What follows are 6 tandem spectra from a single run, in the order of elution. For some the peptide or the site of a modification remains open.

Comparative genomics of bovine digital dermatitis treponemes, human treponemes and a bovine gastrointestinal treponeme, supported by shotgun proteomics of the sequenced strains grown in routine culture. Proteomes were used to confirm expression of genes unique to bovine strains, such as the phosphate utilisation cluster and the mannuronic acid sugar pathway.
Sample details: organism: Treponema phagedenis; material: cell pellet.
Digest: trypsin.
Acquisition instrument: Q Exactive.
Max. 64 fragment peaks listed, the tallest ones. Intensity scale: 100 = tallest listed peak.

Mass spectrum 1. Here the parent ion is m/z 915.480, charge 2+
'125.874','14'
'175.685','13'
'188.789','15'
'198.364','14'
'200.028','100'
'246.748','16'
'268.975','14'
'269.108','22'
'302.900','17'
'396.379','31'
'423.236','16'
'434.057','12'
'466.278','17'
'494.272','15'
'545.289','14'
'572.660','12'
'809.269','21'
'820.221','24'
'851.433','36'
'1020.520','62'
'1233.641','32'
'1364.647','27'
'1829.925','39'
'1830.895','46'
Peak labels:
1020.520 y10
1233.641 y12
1364.647 y13
466.278 b4
Candidate: TKVHMNVGTIGHVDHGK
Reliability: 60%
Runners-up: something unlisted [40%]

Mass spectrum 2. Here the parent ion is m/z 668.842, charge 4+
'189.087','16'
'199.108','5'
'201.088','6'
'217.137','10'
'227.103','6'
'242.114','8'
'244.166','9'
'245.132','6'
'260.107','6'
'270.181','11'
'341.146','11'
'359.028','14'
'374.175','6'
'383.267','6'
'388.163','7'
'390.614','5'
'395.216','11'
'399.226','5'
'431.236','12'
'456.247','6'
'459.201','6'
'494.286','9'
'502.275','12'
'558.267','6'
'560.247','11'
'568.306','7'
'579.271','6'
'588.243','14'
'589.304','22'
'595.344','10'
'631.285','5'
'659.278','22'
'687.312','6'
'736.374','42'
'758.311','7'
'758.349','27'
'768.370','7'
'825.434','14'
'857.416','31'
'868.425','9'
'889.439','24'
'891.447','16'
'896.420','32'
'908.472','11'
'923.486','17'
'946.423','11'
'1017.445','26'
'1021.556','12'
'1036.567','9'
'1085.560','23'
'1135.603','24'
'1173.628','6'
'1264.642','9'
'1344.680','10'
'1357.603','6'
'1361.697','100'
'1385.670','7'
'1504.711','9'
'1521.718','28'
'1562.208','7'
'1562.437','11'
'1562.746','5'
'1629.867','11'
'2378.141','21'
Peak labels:
896.420 b8
923.486 y9
395.216 b3
1629.867 y16
1036.567 y10
494.286 b4
244.166 y2
868.425 a8
579.271 b11(2+)
1173.628 y11
Candidate: RTHVSEGEFGGITQHIGAYTVSTPK
Reliability: 90%
PTMs: none | Elemental formula: C117H182N34O38 | Intensity explained: 14% | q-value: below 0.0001

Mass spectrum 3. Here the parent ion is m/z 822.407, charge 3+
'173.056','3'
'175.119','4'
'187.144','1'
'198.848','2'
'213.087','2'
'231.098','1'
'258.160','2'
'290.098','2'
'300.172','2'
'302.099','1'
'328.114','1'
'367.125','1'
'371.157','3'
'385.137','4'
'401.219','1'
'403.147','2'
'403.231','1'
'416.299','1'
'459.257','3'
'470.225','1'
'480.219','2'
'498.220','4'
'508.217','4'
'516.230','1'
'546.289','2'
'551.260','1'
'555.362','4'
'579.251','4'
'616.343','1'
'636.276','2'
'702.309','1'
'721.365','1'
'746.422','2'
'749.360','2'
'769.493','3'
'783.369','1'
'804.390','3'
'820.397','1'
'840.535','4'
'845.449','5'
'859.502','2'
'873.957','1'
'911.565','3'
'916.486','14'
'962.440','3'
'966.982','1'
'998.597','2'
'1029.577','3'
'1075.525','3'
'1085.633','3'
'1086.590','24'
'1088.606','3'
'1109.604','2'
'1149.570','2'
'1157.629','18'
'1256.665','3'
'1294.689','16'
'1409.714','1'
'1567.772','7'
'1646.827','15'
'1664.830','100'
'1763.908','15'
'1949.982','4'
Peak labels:
1664.830 y16
1086.590 y10
1157.629 y11
1294.689 y12
1763.908 y17
1646.827 y16-18
916.486 y8
1567.772 y15
845.449 y7
579.251 internal PGTDHA
385.137 b4-18
1949.982 y18
508.217 internal PGTDH
498.220 b5-18
175.119 y1
371.157 internal PGTD
1029.577 y9
173.056 b2
213.087 internal ET-18
403.147 b4
300.172 internal LW
516.230 b5
302.099 b3
702.309 b6
231.098 internal ET
1409.714 y13
966.982 y18-17(2+)
783.369 b7-18
401.219 internal TLW
616.343 y5
403.231 y3
Candidate: GDETLWVPGTDHAGIATQNVVER
Reliability: 99%
PTMs: none | Elemental formula: C106H165N31O37 | Intensity explained: 79% | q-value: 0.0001
Probably mixed in: HYGPAYTTAIGTM[Oxidation]SSAATLPVALR [z=3] - y5 555.362, y7 769.493, y8 840.535, y9 911.565, b9 962.440, y10 998.597, b10 1075.525, y11 1085.633

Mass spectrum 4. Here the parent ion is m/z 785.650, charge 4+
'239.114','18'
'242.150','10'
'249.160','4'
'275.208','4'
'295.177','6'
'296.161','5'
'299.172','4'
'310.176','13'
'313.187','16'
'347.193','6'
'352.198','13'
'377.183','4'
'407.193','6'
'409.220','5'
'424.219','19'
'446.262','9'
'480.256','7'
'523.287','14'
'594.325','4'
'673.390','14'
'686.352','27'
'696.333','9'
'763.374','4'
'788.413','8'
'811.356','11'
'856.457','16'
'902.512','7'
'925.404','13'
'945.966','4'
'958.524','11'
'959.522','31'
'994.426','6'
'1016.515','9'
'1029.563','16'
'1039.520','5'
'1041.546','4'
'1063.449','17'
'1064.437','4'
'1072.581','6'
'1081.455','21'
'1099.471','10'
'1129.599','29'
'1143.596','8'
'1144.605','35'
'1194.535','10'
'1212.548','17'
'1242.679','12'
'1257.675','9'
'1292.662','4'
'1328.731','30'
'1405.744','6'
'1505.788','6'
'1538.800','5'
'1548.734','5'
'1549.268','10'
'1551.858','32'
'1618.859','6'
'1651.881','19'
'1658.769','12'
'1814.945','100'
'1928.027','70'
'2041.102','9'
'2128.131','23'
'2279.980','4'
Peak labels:
1814.945 y15
1928.027 y16
686.352 y5
2128.131 y18
1081.455 b11-18
1651.881 y14
424.219 y3
239.114 b2
1212.548 b12
856.457 y7
523.287 y4
925.404 b9
310.176 y2
352.198 b3
811.356 b8
1194.535 b12-18
1099.471 b11
2041.102 y17
696.333 b7
480.256 b5
407.193 y3-17
994.426 b10-18
1538.800 y13
409.220 b4
377.183 internal YVN
299.172 internal QGI
Candidate: THIGATDDNSSLIYLRPETAQGIYVNYK
Reliability: 99%
PTMs: none | Elemental formula: C139H215N37O46 | Intensity explained: 53% | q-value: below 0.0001
Probably mixed in: QIAINAGLDGAVVAEK [z=2] - b2 242.150, b3 313.187, y3 347.193, y4 446.262, y7 673.390, y8 788.413, y10 958.524, y11 1029.563, y12 1143.596

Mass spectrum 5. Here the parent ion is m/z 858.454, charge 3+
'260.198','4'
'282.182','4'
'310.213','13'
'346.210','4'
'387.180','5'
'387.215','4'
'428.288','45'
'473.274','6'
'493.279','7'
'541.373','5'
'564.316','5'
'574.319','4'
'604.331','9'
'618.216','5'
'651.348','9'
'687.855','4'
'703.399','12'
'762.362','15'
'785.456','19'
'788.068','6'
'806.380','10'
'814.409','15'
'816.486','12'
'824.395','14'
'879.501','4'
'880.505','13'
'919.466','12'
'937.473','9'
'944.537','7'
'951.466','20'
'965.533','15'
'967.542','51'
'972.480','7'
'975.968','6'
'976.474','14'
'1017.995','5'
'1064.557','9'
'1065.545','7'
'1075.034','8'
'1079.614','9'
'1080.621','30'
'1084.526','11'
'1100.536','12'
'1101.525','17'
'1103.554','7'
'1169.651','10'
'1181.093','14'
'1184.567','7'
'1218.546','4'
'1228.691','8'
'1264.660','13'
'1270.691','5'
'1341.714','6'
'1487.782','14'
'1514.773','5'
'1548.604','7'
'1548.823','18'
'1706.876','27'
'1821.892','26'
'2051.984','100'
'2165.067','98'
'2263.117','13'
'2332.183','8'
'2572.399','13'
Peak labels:
2051.984 y18
2165.067 y19
1706.876 y15
1821.892 y16
951.466 y8
1548.823 y13
814.409 y7
1181.093 y21(2+)
976.474 y17(2+) M+1
1264.660 y11
310.213 b3
651.348 y6
1064.557 y9
493.279 y4
975.968 y17(2+)
1017.995 y18-17(2+)
564.316 y5
346.210 y3
Candidate: VLPVITEDGTFHSILHYSAFAQK
Reliability: 99%
PTMs: none | Elemental formula: C120H181N29O34 | Intensity explained: 45% | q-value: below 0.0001
Probably mixed in: VLHDGSNTLYYNEEDLKGLTPQQLVENTIK [z=4] - y2 260.198, y5 604.331, y6 703.399, y7 816.486, b8 824.395, b9 937.473, y8 944.537, b10 1100.536, y10 1169.651

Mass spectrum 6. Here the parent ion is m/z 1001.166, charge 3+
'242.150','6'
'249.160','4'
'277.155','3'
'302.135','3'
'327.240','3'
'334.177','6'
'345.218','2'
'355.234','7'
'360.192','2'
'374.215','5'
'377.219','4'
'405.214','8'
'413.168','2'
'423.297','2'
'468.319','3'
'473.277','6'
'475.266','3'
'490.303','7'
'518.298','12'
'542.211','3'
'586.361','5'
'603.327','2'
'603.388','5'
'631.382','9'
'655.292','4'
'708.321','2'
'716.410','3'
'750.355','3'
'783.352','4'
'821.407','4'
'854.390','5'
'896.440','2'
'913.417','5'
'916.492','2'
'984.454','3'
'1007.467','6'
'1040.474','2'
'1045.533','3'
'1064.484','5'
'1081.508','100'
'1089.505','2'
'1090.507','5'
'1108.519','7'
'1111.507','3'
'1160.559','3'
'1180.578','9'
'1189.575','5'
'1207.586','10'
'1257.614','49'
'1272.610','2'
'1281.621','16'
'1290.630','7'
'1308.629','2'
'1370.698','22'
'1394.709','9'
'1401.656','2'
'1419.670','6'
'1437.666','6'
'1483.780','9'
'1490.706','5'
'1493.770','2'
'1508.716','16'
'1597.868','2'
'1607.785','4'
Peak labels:
1081.508 y9
1508.716 b14
1281.621 y11
1207.586 b11
1394.709 y12
1180.578 y10
1290.630 b12-18
1108.519 b10
1419.670 b13-18
1007.467 b9
1437.666 b13
1189.575 b11-18
1490.706 b14-18
374.215 y3
1064.484 y9-17
913.417 y7
1090.507 b10-18
821.407 b7
1607.785 b15
750.355 y6
984.454 y8
302.135 internal TAE
708.321 b6
1308.629 b12
1493.770 y13
Candidate: KTAEDYLGETVTEAVITVPAYFNDAQR
Reliability: 99%
PTMs: none | Elemental formula: C133H205N33O46 | Intensity explained: 52% | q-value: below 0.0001
Probably mixed in: YLGALILPDEAELQAWAK [z=2] - b2 277.155, b3 334.177, b4 405.214, y4 475.266, b5 518.298, y5 603.327, b6 631.382, y6 716.410, y8 916.492, y9 1045.533, y10 1160.559, y11 1257.614, y12 1370.698, y13 1483.780